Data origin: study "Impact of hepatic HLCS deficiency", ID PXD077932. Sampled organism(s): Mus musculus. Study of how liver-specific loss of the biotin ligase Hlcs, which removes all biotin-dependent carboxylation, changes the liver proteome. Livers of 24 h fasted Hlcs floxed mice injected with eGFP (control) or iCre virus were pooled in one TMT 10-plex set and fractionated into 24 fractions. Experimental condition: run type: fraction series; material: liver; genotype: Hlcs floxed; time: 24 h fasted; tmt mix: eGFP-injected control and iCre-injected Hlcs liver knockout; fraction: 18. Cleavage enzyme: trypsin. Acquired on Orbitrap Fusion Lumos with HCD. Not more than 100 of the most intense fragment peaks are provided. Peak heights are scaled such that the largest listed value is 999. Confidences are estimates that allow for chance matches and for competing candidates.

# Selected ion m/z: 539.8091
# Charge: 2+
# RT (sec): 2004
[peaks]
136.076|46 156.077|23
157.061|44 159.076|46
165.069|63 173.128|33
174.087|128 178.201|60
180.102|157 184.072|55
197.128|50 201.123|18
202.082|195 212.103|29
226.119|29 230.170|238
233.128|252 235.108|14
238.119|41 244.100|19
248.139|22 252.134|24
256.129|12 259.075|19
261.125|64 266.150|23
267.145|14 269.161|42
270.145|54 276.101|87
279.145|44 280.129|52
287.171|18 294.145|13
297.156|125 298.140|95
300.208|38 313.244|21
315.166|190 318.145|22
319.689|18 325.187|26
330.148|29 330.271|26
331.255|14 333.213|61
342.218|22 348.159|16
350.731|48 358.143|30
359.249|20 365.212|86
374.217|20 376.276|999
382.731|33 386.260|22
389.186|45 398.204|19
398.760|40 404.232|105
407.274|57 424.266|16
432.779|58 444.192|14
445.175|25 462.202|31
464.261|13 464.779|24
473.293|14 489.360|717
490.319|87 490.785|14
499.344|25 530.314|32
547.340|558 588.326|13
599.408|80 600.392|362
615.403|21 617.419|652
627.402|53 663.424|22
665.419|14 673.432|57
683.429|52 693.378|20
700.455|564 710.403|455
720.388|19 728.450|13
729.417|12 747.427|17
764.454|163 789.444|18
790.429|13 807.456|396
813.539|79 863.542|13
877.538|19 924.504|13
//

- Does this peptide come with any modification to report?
  Yes. To report: oxidation on M4 and a TMT 6/10/11-plex tag on K7.

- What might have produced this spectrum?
  NSLM(ox)QLK(tmt)
Reliability: 0.99

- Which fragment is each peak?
  376.276 (y(1)+) | 489.360 (y(2)+) | 617.419 (y(3)+) | 764.454 (y(4)+) | 382.731 (y(4)++) | 877.538 (y(5)+) | 202.082 (b(2)+) | 315.166 (b(3)+) | 462.202 (b(4)+) | 359.249 (y(1)-NH3+) | 599.408 (y(3)-H2O+) | 600.392 (y(3)-NH3+) | 700.455 (y(4)-CH4SO+) | 747.427 (y(4)-NH3+) | 350.731 (y(4)-CH4SO++) | 374.217 (y(4)-NH3++) | 813.539 (y(5)-CH4SO+) | 184.072 (b(2)-H2O+) | 297.156 (b(3)-H2O+) | 298.140 (b(3)-NH3+) | 398.204 (b(4)-CH4SO+) | 444.192 (b(4)-H2O+) | 445.175 (b(4)-NH3+) | 174.087 (a(2)+) | 287.171 (a(3)+) | 173.128 (int SL-CO) | 201.123 (int SL) | 261.125 (int LM(ox)) | 276.101 (int M(ox)Q) | 330.148 (int SLM(ox)-H2O) | 348.159 (int SLM(ox)) | 389.186 (int LM(ox)Q) | 230.170 (intact tag)

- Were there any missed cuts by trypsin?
  The peptide contains none.

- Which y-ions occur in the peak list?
  y1, y2, y3, y4 and y5.

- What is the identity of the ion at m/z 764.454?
  Assignment for m/z 764.454: y(4)+, i.e. the last 4 residues (MQLK), charge 1+.